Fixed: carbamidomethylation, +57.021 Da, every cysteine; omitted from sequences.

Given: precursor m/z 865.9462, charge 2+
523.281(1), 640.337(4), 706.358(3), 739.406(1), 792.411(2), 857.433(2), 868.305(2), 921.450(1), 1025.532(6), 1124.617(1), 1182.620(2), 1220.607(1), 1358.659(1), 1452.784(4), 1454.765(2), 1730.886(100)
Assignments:
y5	640.337
y6 +V	739.406
y9 +SQA	1025.532
y10 +V	1124.617
y13 +GK[hydroxyisobutyryl]G	1452.784
y14 2+ +M	792.411
b6	706.358
b8 +SQ	921.450
b11 +AVE	1220.607
precursor-NH3 2+	857.433
precursor	1730.886
First choice: FMGK[hydroxyisobutyryl]GVSQAVEHINK, leaning, 70%; another sequence or form, doubtful, 30%
Measured neutral mass: 1729.878 Da

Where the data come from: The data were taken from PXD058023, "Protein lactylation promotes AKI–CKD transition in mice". In terms of species, the sample is from Mus musculus. Conditions of this sample: material: kidney. Peptides were generated by digestion with trypsin. Instrument of acquisition: timsTOF Pro. Fragment peaks have been charge-reduced to 1+ wherever their charge could be determined.